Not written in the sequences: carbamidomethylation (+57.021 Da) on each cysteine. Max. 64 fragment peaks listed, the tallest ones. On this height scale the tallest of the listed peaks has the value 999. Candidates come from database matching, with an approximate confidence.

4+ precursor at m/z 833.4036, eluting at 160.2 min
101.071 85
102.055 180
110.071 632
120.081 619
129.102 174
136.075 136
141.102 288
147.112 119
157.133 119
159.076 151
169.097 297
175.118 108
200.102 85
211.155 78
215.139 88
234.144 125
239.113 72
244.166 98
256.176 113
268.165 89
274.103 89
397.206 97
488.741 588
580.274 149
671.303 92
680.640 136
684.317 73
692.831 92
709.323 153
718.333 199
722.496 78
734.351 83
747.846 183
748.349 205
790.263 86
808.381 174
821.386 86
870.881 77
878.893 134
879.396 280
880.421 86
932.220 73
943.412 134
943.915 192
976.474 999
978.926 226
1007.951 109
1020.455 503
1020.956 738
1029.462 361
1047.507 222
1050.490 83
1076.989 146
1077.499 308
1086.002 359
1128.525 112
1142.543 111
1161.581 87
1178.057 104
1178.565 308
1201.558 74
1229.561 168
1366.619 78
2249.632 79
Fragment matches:
147.112 → y1
234.144 → y2
580.274 → y5
709.323 → y6
808.381 → y7
976.474 → y9
488.741 → y9^2+
1047.507 → y10
256.176 → b2
1128.525 → b10
1229.561 → b11
1366.619 → b12
747.846 → b13^2+
821.386 → b14^2+
878.893 → b15^2+
943.412 → b16^2+
978.926 → b17^2+
1029.462 → b18^2+
1086.002 → b19^2+
1142.543 → b20^2+
1178.057 → b21^2+
129.102 → y1-H2O
1201.558 → y22-NH3^2+
120.081 → b2-NH3^2+
1020.455 → b18-H2O^2+
1020.956 → b18-NH3^2+
1076.989 → b19-H2O^2+
1077.499 → b19-NH3^2+
141.102 → internal AP-CO
169.097 → internal AP
215.139 → internal TL
239.113 → internal TH
268.165 → internal PAV
397.206 → internal PAVE
101.071 → imm(Q)
102.055 → imm(E)
110.071 → imm(H)
748.349 → b13^2+ iso1
879.396 → b15^2+ iso1
943.915 → b16^2+ iso1
Candidate peptides: {"RVPNTQSESETHQFDEATLLAPAVENMTSK": "99%"}
Calculated mass: 3329.5834 Da; Explained intensity: 79%; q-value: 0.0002; Order not fixed by the main ion series: R1-V2, P3-E10, P22-A23, N26-T28

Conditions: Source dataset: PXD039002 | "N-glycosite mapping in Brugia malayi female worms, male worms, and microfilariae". In terms of species, the sample is from Brugia malayi. Conditions of this sample: material: whole worms; time: adult male; treatment: PNGase F deglycosylation in 18O water; extract: total tryptic peptides (no enrichment). Proteins were proteolysed with trypsin. Run on Q Exactive.